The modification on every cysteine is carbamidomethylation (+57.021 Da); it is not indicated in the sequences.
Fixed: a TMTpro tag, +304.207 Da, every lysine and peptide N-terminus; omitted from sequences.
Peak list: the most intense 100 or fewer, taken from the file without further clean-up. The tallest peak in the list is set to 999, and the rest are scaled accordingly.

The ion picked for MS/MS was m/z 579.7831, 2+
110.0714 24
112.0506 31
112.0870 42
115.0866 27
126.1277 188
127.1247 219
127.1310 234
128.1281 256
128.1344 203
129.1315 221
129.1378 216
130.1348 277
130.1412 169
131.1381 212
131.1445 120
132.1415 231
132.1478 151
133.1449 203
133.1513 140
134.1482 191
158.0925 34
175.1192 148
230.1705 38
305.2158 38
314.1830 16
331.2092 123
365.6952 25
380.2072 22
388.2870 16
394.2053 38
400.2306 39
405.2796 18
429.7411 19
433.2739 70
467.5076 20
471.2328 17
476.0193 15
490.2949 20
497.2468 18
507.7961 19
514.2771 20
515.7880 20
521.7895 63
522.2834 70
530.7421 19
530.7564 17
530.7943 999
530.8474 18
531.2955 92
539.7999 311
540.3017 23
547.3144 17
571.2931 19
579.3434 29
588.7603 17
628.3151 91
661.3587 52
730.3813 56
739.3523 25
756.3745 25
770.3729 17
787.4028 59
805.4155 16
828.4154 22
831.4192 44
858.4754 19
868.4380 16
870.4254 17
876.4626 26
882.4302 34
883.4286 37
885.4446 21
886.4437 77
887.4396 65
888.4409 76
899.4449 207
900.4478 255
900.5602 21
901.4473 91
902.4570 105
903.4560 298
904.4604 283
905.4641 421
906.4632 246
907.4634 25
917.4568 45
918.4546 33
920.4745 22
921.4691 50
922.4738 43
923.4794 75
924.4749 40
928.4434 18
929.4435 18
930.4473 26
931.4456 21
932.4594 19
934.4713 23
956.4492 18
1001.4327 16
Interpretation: QGGNS(+79.97)GVR
Probability: 99%
Modifications: phosphorylation on S5
Elemental formula: C37[13C]7H77N14[15N]2O18P
Theoretical neutral mass: 1157.5515 Da
Error: +0.1 ppm
Explained intensity: 57%
Bond coverage: 6 of 7
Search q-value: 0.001
Protein match: Eukaryotic translation initiation factor 2-alpha kinase 1 (EIF2AK1, Q9BQI3)
Protein positions: 2-9
Protein's organism: Homo sapiens
Measured neutral mass: 1157.552 Da
Residues whose order the peaks leave open: G6-V7
Interpreted peaks:
175.1192	y1
331.2092	y3
433.2739	b1
490.2949	b2
547.3144	b3
661.3587	b4
158.0925	y1-NH3
314.1830	y3-NH3
400.2306	y4-H3PO4
514.2771	y5-H3PO4
571.2931	y6-H3PO4
628.3151	y7-H3PO4
730.3813	b5-H3PO4
787.4028	b6-H3PO4
405.2796	a1
530.7943	precursor-H3PO4++
112.0870	immonium R-NH3
305.2158	tag ion
126.1277	reporter
127.1247	reporter
127.1310	reporter
128.1281	reporter
128.1344	reporter
129.1315	reporter
129.1378	reporter
130.1348	reporter
130.1412	reporter
131.1381	reporter
131.1445	reporter
132.1415	reporter
132.1478	reporter
133.1449	reporter
133.1513	reporter
134.1482	reporter
531.2955	precursor-H3PO4++ isotope

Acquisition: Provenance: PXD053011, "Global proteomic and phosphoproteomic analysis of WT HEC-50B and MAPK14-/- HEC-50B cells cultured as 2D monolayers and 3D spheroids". This one is from Homo sapiens. Sample conditions: strain: HEC-50B; material: cells; time: 12 days culture; extract: phosphopeptides (Fe-NTA enrichment); mixed conditions: wild type and MAPK14 knockout, 2D monolayer and 3D spheroid; fraction: 4. Digestion was done with trypsin. Instrument: Orbitrap Exploris 480, HCD.